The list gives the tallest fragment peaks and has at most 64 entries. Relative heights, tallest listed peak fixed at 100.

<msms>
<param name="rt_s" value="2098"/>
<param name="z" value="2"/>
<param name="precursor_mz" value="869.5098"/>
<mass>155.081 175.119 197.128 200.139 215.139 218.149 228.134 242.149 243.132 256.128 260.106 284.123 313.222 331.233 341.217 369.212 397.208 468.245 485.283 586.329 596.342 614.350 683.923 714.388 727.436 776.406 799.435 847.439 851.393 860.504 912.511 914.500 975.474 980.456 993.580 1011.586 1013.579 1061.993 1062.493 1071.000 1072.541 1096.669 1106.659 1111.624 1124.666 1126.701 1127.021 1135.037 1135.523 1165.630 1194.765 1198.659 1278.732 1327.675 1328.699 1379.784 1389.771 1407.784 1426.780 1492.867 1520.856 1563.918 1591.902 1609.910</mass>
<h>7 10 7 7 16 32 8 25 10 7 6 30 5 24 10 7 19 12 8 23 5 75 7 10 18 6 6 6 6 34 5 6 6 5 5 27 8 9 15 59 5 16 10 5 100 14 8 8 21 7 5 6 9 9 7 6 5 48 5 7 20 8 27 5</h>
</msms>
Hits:
#1 EIQ[Deamidated]TAVRLVLPGELAK 98%
PTMs: deamidation on Q3 | Chemical formula: C78H136N20O24 | Calculated monoisotopic mass: 1737.0036 Da | Share of listed intensity explained: 64% | Neutral mass: 1737.005 Da | Order not fixed by the main ion series: E1-I2, T4-A5, V6-R7, P11-G12
Fragment assignments: 1124.67 is b10; 614.35 is y6; 1407.78 is b13; 860.50 is precursor-H2O++; 218.15 is y2; 284.12 is internal PGE; 1011.59 is b9; 1591.90 is b15; 331.23 is y3; 1520.86 is b14; 397.21 is internal LPGE; 727.44 is y7; 1096.67 is a10; 215.14 is a2; 468.25 is internal PGELA; 243.13 is b2; 1106.66 is b10-H2O; 1278.73 is b12; 1563.92 is a15; 200.14 is y2-H2O; 155.08 is internal PG; 1492.87 is a14; 683.92 is y13++; 1379.78 is a13; 799.44 is b7; 1389.77 is b13-H2O; 596.34 is y6-H2O; 993.58 is b9-H2O; 313.22 is y3-H2O; 1194.77 is y11; 912.51 is b8

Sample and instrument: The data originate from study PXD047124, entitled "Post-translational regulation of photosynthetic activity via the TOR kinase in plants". Organism(s): Nicotiana benthamiana. Proteolytic enzyme: trypsin. The peptide ions were fragmented by HCD; the mass spectrometer was Q Exactive.